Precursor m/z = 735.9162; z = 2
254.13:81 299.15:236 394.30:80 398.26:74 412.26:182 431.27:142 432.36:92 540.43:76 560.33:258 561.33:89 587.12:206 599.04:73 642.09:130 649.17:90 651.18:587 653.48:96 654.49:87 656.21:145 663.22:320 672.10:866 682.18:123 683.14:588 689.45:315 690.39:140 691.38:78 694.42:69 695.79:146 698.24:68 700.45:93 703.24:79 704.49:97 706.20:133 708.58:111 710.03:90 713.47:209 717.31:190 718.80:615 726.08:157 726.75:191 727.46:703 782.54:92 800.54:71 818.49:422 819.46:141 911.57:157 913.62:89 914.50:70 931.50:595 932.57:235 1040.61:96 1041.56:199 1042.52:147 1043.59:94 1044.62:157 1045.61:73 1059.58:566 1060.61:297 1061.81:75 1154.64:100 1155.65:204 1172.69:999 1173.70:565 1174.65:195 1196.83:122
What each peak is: 299.15 (b2), 394.30 (b3-H2O), 412.26 (b3), 431.27 (y3), 540.43 (b4), 560.33 (y4), 561.33 (y4 iso1), 587.12 (y9^2), 599.04 (b9^2), 651.18 (y10^2), 653.48 (b5), 689.45 (y5), 690.39 (y5 iso1), 782.54 (b6), 800.54 (y6-H2O), 818.49 (y6), 819.46 (y6 iso1), 911.57 (b7), 931.50 (y7), 932.57 (y7 iso1), 1040.61 (b8), 1041.56 (y8-H2O), 1059.58 (y8), 1060.61 (y8 iso1), 1154.64 (y9-H2O), 1155.65 (y9-NH3), 1172.69 (y9), 1173.70 (y9 iso1), 1196.83 (b9)
ID: [Carbamidomethyl]-LKLQLEEERQK
Conf.: high
Formula: C63H111N19O21
Intensity explained: 53%
Bonds covered: 9 of 10
From protein: Leucine-rich repeat flightless-interacting protein 2 (Lrrfip2, Q91WK0)
Location: 281-291
Precursor neutral mass: 1469.818 Da

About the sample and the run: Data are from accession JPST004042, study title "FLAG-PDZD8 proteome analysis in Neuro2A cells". Derived from Mus musculus. Conditions of this sample: strain: Neuro2A; material: cells; extract: anti-FLAG immunoprecipitate, SDS-PAGE separated. Proteins were subjected to digestion with trypsin. Spectra from LTQ Orbitrap. Expect fragment mass errors of up to 0.5 m/z.